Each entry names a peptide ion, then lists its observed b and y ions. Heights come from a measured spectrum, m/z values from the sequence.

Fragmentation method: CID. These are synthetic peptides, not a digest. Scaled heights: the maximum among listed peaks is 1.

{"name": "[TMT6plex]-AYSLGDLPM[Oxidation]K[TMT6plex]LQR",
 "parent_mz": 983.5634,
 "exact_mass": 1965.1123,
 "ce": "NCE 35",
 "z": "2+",
 "peaks": [[664.387, 0.08, "b4"], [836.435, 1.00, "b6"], [949.519, 0.15, "b7"], [1017.608, 0.08, "y6"], [1130.692, 0.54, "y7"]]}

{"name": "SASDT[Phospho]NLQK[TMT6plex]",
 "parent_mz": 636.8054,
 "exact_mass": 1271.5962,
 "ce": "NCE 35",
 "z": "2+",
 "peaks": [[246.108, 0.02, "b3"], [361.135, 0.05, "b4"], [366.234, 0.03, "y4^2+"], [376.276, 1.00, "y1"], [456.741, 0.06, "y5^2+"], [504.334, 0.78, "y2"], [514.255, 0.07, "y6^2+"], [542.149, 0.13, "b5"], [557.771, 0.32, "y7^2+"], [593.289, 0.76, "y8^2+"], [617.418, 0.28, "y3"], [656.192, 0.02, "b6"], [731.461, 0.09, "y4"], [769.276, 0.22, "b7"], [897.335, 0.12, "b8"], [912.475, 0.04, "y5"], [1027.502, 0.02, "y6"], [1114.534, 0.04, "y7"]]}

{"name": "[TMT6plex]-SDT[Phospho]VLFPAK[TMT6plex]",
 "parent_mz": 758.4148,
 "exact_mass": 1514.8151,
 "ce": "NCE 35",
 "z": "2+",
 "peaks": [[317.202, 0.04, "b1"], [376.276, 0.50, "y1"], [432.229, 0.28, "b2"], [447.313, 0.02, "y2"], [452.297, 0.02, "y6^2+"], [544.366, 1.00, "y3"], [600.317, 0.04, "y8^2+"], [613.243, 0.10, "b3"], [691.434, 0.84, "y4"], [712.312, 0.17, "b4"], [804.518, 0.40, "y5"], [825.396, 0.41, "b5"], [903.586, 0.71, "y6"], [972.464, 0.54, "b6"], [1069.517, 0.01, "b7"], [1084.600, 0.11, "y7"], [1140.554, 0.11, "b8"], [1199.627, 0.02, "y8"]]}

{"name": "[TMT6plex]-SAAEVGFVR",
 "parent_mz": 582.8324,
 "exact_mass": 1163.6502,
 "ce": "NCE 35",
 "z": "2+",
 "peaks": [[175.119, 0.23, "y1"], [274.187, 0.05, "y2"], [289.176, 0.10, "y5^2+"], [317.202, 0.22, "b1"], [388.239, 0.29, "b2"], [389.216, 0.05, "y7^2+"], [421.256, 0.04, "y3"], [459.276, 0.52, "b3"], [478.277, 0.13, "y4"], [577.346, 1.00, "y5"], [588.319, 0.55, "b4"], [687.387, 0.40, "b5"], [706.388, 0.15, "y6"], [744.409, 0.89, "b6"], [777.425, 0.31, "y7"], [848.462, 0.40, "y8"], [891.477, 0.94, "b7"], [990.546, 0.51, "b8"]]}

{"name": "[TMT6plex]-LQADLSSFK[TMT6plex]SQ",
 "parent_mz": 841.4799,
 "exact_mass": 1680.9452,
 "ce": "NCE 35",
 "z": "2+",
 "peaks": [[343.254, 0.20, "b1"], [413.237, 0.02, "y5^2+"], [471.313, 0.24, "b2"], [513.295, 0.04, "y7^2+"], [542.350, 0.10, "b3"], [570.809, 0.02, "y8^2+"], [591.366, 0.15, "y3"], [606.327, 0.02, "y9^2+"], [657.377, 1.00, "b4"], [670.356, 0.11, "y10^2+"], [724.929, 0.74, "b9^2+"], [738.435, 0.16, "y4"], [768.445, 0.61, "b10^2+"], [770.461, 0.34, "b5"], [825.467, 0.23, "y5"], [857.493, 0.14, "b6"], [912.499, 0.30, "y6"], [944.525, 0.06, "b7"], [1025.583, 0.78, "y7"], [1091.593, 0.06, "b8"], [1140.610, 0.21, "y8"], [1211.647, 0.28, "y9"], [1339.706, 0.19, "y10"]]}

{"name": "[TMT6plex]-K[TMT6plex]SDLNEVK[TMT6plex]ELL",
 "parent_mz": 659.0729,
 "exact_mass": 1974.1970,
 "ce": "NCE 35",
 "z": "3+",
 "peaks": [[294.218, 0.03, "b1^2+"], [395.247, 1.00, "b3^2+"], [451.789, 0.07, "b4^2+"], [480.302, 0.09, "y6^2+"], [508.811, 0.19, "b5^2+"], [537.324, 0.25, "y7^2+"], [573.332, 0.48, "b6^2+"], [587.428, 0.06, "b1"], [593.866, 0.28, "y8^2+"], [622.866, 0.21, "b7^2+"], [651.379, 0.01, "y9^2+"], [731.486, 0.18, "y4"], [789.487, 0.07, "b3"], [801.495, 0.07, "b8^2+"], [830.555, 0.16, "y5"], [866.016, 0.04, "b9^2+"], [902.571, 0.07, "b4"], [959.597, 0.06, "y6"], [1073.640, 0.06, "y7"], [1145.657, 0.03, "b6"], [1186.724, 0.15, "y8"], [1244.725, 0.01, "b7"]]}

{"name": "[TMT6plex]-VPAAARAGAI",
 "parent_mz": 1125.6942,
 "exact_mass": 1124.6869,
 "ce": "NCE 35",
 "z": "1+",
 "peaks": [[329.239, 0.19, "b1"], [426.291, 0.03, "b2"], [487.299, 0.06, "y5"], [497.328, 0.19, "b3"], [558.336, 0.11, "y6"], [568.366, 0.40, "b4"], [629.373, 0.09, "y7"], [639.403, 0.40, "b5"], [700.410, 0.04, "y8"], [795.504, 1.00, "b6"], [797.463, 0.85, "y9"], [866.541, 0.19, "b7"], [923.562, 0.17, "b8"], [994.600, 0.76, "b9"]]}

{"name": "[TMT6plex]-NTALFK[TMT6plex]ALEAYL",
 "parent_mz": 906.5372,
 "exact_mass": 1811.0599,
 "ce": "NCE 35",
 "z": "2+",
 "peaks": [[344.213, 0.04, "b1"], [445.261, 0.04, "b2"], [516.298, 0.06, "b3"], [567.358, 0.14, "b6^2+"], [592.350, 0.01, "y8^2+"], [602.876, 0.13, "b7^2+"], [629.382, 0.08, "b4"], [648.892, 0.01, "y9^2+"], [659.418, 0.27, "b8^2+"], [679.366, 0.02, "y6"], [684.410, 0.02, "y10^2+"], [723.940, 1.00, "b9^2+"], [734.934, 0.29, "y11^2+"], [759.458, 0.98, "b10^2+"], [776.450, 0.10, "b5"], [840.990, 0.76, "b11^2+"], [1036.624, 0.06, "y7"], [1133.708, 0.03, "b6"], [1183.692, 0.07, "y8"], [1204.745, 0.02, "b7"], [1296.776, 0.05, "y9"], [1317.829, 0.02, "b8"], [1367.814, 0.04, "y10"], [1446.872, 0.02, "b9"], [1468.861, 0.12, "y11"]]}